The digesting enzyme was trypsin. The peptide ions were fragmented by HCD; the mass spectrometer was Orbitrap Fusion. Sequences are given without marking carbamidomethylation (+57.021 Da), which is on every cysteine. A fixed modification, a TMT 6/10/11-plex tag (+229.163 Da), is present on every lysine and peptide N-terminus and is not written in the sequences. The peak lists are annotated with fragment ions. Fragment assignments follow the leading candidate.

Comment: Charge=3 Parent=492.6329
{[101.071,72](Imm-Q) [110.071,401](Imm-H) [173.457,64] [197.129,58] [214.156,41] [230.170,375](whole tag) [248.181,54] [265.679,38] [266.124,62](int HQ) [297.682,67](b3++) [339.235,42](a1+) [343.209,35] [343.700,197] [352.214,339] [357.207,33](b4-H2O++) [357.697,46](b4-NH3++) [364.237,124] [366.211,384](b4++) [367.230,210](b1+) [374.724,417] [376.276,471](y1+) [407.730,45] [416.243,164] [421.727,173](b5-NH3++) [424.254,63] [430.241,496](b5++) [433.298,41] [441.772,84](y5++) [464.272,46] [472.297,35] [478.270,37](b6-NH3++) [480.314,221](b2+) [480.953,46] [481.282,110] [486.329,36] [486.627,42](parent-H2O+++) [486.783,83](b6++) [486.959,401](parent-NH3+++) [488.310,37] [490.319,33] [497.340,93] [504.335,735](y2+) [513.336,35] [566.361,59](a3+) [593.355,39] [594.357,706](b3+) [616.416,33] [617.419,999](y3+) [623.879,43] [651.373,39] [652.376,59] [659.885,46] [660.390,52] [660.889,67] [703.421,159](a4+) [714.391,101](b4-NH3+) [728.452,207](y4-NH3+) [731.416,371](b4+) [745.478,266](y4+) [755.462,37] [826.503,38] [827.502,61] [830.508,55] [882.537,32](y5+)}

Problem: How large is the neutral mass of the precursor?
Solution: First m/z − 1.00728, then × 3: 1474.877 Da.

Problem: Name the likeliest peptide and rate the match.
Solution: HLNHQLQK (prob. 0.99)

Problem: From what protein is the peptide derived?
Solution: Coiled-coil domain-containing protein 39 (CCDC39, Q9UFE4), residues 432 to 439.

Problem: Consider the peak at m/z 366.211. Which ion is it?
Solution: Peak m/z 366.211 -> b4++: the first 4 residues (HLNH), charge 2+.

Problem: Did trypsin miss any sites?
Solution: None.

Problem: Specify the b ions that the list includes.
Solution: b1, b2, b3, b4, b5 and b6.